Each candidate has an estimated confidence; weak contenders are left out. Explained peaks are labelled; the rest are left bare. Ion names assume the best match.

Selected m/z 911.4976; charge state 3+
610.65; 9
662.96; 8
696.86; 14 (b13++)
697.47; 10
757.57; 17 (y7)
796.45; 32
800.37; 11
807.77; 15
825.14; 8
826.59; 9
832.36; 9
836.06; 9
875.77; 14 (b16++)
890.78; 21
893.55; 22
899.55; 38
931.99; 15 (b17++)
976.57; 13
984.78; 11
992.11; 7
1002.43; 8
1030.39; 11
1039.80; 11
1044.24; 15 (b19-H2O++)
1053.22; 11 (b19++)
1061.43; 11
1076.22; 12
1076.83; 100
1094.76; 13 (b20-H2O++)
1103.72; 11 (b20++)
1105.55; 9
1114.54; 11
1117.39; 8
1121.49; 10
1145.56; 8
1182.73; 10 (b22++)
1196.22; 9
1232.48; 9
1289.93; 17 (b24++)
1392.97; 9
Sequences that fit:
1. DLGSSIENK[Label:13C(6)15N(2)]DVLIIEDILETGTTLK[Label:13C(6)15N(2)] (75%)
Measured neutral mass: 2731.471 Da

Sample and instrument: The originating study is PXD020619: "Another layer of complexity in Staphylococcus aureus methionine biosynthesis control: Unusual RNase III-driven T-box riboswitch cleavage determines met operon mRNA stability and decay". Biological source: Staphylococcus aureus subsp. aureus str. Newman. Conditions of this sample: strain: Newman; material: cells; medium: chemically defined medium without methionine; treatment: methionine addition after methionine deprivation; dose: 10 mM methionine. Digested with trypsin. Fragment masses are of low resolution, good to about 0.5 m/z.